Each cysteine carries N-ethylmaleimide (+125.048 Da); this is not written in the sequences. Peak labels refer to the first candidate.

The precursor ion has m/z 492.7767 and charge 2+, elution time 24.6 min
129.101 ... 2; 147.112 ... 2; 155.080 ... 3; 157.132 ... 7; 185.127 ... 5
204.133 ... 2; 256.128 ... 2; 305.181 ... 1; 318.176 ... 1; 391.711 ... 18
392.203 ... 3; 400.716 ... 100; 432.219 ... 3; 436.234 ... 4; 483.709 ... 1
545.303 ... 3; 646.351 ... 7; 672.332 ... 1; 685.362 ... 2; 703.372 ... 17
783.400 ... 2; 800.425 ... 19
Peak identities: 147.112: y1+ +K, 204.133: y2+ +G, 318.176: y3+ +N, 432.219: y4+ +N, 545.303: y5+ +L, 646.351: y6+ +T, 703.372: y7+ +G, 800.425: y8+ +P, 400.716: y8++, 436.234: y9++ +A, 185.127: b2+ +LA, 129.101: y1-H2O+, 685.362: y7-H2O+, 783.400: y8-NH3+, 391.711: y8-H2O++, 392.203: y8-NH3++, 157.132: a2+, 155.080: int PG, 256.128: int PGT
Sequence: LAPGTLNNGK
How sure: 99%
Next best: -
Chemical formula: C42H73N13O14 | Calculated mass: 983.5400 Da | Precursor mass error: -1.2 ppm | Observed mass: 983.539 Da

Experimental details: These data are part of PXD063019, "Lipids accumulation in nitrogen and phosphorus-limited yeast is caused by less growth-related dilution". The study's record names Yarrowia lipolytica and Rhodotorula toruloides. Sample conditions: strain: IFO0880; material: cells; method: label-free data-dependent acquisition, Orbitrap Fusion Lumos. The digest was prepared with trypsin. Fragmentation used: HCD.